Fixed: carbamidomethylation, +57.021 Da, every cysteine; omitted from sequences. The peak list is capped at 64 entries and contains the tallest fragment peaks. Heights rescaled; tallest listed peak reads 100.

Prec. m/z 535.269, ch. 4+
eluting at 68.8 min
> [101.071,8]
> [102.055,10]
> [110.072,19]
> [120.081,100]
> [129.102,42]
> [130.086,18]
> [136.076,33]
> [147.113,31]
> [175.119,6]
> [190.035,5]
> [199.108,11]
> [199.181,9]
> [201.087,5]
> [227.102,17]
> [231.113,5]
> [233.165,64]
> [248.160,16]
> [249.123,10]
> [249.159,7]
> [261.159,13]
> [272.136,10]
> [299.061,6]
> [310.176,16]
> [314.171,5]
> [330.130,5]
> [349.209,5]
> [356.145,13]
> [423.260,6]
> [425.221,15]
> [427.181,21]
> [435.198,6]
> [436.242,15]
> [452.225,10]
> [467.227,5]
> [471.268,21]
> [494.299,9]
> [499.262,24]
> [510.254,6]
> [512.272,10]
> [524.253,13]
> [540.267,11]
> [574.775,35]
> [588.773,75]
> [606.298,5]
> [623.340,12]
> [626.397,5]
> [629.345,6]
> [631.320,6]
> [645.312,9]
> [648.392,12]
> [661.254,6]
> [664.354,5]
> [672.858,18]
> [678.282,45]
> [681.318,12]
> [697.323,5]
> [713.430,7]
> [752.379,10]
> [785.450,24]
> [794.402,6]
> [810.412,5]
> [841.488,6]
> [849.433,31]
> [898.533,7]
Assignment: RDYQDVRNEIPEEALYK (99%)
Modifications: none | Molecular formula: C93H144N26O32 | Calculated mass: 2137.0440 Da | Share of listed intensity explained: 48%
Ion assignments: b_9^2 (588.773); b_5 (678.282); y_1-18 (129.102); Y immonium (136.076); y_1 (147.113); y_7 (849.433); int(QDVR) (499.262); int(PEEA) (427.181); y_1-17 (130.086); y_2 (310.176); y_7^2 (425.221); b_8^2 (524.253); int(PEE) (356.145); y_5 (623.340); int(PEEAL) (540.267); E immonium (102.055); y_6 (752.379); b_2 (272.136); b_10^2 (645.312); y_4 (494.299); Q immonium (101.071); b_3 (435.198); b_5-17 (661.254); y_3 (423.260); b_7^2 (467.227); int(EEA) (330.130); int(EAL) (314.171)
Apparently also in the isolation window: LFSGSNTLHLVSTTK, charge 3, m/z 535.63; its peaks: y_2 (248.160); b_2 (261.159); y_3 (349.209); y_4 (436.242); y_6 (648.392); y_7 (785.450); y_8 (898.533)

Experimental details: Species listed for the study: Homo sapiens and Mus musculus. Sample details: strain: Pan02 (pancreatic cancer cell line); material: exosomes from cell culture supernatant; extract: sequential ultracentrifugation, tryptic digest. Proteins were proteolysed with trypsin. Precursor fragmentation: HCD.